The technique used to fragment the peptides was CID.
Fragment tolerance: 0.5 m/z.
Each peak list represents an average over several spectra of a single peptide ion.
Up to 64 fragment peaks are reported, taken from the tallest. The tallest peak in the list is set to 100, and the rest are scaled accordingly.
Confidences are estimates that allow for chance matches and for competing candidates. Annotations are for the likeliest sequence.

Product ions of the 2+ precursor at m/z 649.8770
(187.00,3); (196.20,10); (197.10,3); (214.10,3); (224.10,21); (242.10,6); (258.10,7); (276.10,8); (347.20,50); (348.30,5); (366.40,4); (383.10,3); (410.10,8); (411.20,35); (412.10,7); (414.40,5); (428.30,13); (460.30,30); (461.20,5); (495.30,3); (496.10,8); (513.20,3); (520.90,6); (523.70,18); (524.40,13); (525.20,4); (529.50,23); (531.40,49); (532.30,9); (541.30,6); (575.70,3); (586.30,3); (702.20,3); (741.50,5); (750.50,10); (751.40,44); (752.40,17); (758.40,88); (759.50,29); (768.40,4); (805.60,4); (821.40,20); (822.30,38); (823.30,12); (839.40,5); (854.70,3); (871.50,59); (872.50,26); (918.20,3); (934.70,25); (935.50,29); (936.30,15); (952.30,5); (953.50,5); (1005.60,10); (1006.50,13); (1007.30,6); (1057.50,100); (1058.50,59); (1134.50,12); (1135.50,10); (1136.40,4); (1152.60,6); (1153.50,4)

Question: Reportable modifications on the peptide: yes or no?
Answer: No reportable modification.

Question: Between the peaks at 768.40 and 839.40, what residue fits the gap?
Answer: The two peaks differ by 71.00; this matches alanine (A), residue mass 71.04.

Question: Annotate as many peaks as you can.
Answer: y(2) +EK = 276.10 | y(3) +A = 347.20 | y(4) +I = 460.30 | y(5) +A = 531.40 | y(7) +NL = 758.40 | y(8) +L = 871.50 | y(9) +W = 1057.50 | y(9) 2+ = 529.50 | b(2) +QL = 242.10 | b(3) +W = 428.30 | b(4) +L = 541.30 | b(6) +NL = 768.40 | b(7) +A = 839.40 | b(10) +IAE = 1152.60 | y(2)-H2O = 258.10 | y(7)-NH3 = 741.50 | b(2)-H2O = 224.10 | b(3)-NH3 = 411.20 | b(4)-NH3 = 524.40 | b(6)-H2O = 750.50 | b(6)-NH3 = 751.40 | b(7)-H2O = 821.40 | b(8)-NH3 = 935.50 | b(9)-H2O = 1005.60 | b(9)-NH3 = 1006.50 | a(2) = 214.10 | b(3)-NH3 isotope = 412.10 | y(4) isotope = 461.20 | y(5) isotope = 532.30 | b(6)-NH3 isotope = 752.40 | y(7) isotope = 759.50 | y(8) isotope = 872.50 | y(9) isotope = 1058.50 | b(10) isotope = 1153.50

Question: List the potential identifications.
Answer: QLWLNLAIAEK (prob. 0.99)